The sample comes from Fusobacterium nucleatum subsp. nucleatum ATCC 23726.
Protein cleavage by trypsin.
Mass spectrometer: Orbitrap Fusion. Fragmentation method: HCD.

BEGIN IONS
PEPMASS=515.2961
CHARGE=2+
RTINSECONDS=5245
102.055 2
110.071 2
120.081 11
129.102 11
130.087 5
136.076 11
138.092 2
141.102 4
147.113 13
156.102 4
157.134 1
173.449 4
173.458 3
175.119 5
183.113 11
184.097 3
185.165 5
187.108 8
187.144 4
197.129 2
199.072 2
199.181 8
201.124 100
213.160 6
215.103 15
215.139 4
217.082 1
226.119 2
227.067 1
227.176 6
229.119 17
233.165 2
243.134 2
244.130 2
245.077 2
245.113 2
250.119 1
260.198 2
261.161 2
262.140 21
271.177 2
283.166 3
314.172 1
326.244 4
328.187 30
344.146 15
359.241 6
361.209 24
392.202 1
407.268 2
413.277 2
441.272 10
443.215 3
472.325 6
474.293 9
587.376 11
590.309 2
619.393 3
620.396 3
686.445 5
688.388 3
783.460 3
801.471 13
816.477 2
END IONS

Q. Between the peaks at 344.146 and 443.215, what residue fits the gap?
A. The step is 99.069; valine (V) has residue mass 99.068 and matches it.

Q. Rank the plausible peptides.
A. DLDVLIVDK 0.99

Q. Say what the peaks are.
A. 147.113 is y1; 262.140 is y2; 361.209 is y3; 474.293 is y4; 587.376 is y5; 686.445 is y6; 801.471 is y7; 229.119 is b2; 344.146 is b3; 443.215 is b4; 129.102 is y1-H2O; 130.087 is y1-NH3; 244.130 is y2-H2O; 245.113 is y2-NH3; 783.460 is y7-H2O; 201.124 is a2; 185.165 is VL-CO internal; 187.108 is DV-CO internal; 199.181 is LI-CO internal; 213.160 is VL internal; 215.103 is DV internal; 227.176 is LI internal; 326.244 is VLI internal; 328.187 is LDV internal; 441.272 is LDVL internal

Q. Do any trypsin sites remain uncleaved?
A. None were missed.

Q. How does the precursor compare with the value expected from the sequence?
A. Calculated m/z 515.2950 implies an error of +2.2 ppm.

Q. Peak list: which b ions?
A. b2, b3 and b4.

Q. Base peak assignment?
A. The signal at m/z 201.124 corresponds to a2, namely the first 2 residues (DL), charge 1+, minus CO.